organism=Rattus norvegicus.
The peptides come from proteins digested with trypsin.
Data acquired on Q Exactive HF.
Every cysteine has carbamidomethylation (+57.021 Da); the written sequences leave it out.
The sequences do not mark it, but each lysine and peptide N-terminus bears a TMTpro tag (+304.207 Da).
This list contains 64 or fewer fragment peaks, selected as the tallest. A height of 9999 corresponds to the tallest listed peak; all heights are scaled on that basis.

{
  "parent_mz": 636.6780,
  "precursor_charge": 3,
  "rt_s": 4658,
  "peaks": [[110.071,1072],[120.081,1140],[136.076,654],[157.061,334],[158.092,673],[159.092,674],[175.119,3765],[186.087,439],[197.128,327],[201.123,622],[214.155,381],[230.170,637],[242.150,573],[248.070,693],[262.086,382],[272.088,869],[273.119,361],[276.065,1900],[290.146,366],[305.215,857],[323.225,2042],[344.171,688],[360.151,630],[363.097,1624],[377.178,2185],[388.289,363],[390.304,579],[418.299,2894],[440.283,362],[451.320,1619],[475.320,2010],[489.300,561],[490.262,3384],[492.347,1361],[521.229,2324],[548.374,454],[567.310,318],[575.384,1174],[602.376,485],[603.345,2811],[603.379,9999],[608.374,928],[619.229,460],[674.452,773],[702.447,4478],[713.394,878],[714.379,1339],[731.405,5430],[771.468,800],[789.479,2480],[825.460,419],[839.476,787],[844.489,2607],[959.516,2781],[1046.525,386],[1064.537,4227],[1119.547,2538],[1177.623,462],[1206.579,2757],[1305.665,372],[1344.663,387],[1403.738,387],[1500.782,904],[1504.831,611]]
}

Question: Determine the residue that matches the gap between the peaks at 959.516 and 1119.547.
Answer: The peaks are 160.031 apart, matching cysteine (C) with carbamidomethylation with residue mass 160.031.

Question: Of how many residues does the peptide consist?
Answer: It contains 14 residues.

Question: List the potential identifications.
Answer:
1) IGQVSCDIQIISDR | almost certain

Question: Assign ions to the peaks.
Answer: 158.09 -> y1-NH3, 175.12 -> y1, 186.09 -> GQ internal, 201.12 -> IS internal, 214.16 -> IQ-CO internal, 242.15 -> IQ internal, 248.07 -> SC internal, 273.12 -> y2-NH3, 276.07 -> CD internal, 290.15 -> y2, 305.22 -> whole tag, 360.15 -> y3-NH3, 363.10 -> SCD internal, 377.18 -> y3, 390.30 -> a1, 418.30 -> b1, 475.32 -> b2, 490.26 -> y4, 575.38 -> a3, 603.35 -> y5, 603.38 -> b3, 674.45 -> a4, 702.45 -> b4, 713.39 -> y6-H2O, 714.38 -> y6-NH3, 731.41 -> y6, 771.47 -> b5-H2O, 789.48 -> b5, 844.49 -> y7, 959.52 -> y8, 1046.53 -> b7-H2O, 1064.54 -> b7, 1119.55 -> y9, 1177.62 -> b8, 1206.58 -> y10

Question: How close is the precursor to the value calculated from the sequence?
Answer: Error in ppm: +0.8 (calculated m/z 636.6775).

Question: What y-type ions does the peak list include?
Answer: y1, y2, y3, y4, y5, y6, y7, y8, y9 and y10.